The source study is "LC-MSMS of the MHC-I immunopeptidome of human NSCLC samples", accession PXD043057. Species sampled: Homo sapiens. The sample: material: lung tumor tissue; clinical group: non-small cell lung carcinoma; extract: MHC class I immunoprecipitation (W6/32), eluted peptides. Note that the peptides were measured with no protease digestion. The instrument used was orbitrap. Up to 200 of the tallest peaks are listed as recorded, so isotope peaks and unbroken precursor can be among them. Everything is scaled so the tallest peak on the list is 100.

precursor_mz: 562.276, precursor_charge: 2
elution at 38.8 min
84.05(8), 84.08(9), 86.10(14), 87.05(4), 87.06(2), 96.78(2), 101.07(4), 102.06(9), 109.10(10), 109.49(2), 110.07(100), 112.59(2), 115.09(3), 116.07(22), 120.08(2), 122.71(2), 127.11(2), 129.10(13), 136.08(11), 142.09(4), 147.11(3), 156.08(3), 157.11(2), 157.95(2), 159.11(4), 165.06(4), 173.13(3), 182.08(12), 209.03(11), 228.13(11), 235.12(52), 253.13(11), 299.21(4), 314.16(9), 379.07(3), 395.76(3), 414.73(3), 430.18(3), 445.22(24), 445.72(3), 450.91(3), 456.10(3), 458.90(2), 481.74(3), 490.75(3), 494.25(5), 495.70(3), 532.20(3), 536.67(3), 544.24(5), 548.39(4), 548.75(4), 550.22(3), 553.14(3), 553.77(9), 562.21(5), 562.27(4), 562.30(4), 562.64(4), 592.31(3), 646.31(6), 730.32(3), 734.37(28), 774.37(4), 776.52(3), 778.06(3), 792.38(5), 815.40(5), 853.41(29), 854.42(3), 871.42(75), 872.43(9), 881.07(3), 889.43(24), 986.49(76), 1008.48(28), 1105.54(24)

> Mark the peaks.
* 116.07 = y(1)
* 253.13 = y(2)
* 792.38 = y(7)
* 889.43 = y(8)
* 445.22 = y(8)++
* 986.49 = y(9)
* 235.12 = b(2)
* 646.31 = b(6)
* 871.42 = b(8)
* 1008.48 = b(9)
* 314.16 = b(3)-H2O
* 853.41 = b(8)-H2O
* 562.27 = prec++
* 84.05 = Q-NH3 immonium
* 101.07 = Q immonium
* 110.07 = H immonium
* 445.72 = y(8)++ isotope
* 854.42 = b(8)-H2O isotope
* 872.43 = b(8) isotope

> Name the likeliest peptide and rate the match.
HPPWAGPQHP - 0.99

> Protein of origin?
Calcium homeostasis endoplasmic reticulum protein (CHERP, Q8IWX8), residues 601 to 610.

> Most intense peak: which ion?
The annotation at m/z 110.07 is H immonium, which stands for the immonium ion of histidine.

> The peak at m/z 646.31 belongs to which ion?
The peak at m/z 646.31 is the ion b(6), which here means the first 6 residues (HPPWAG), charge 1+.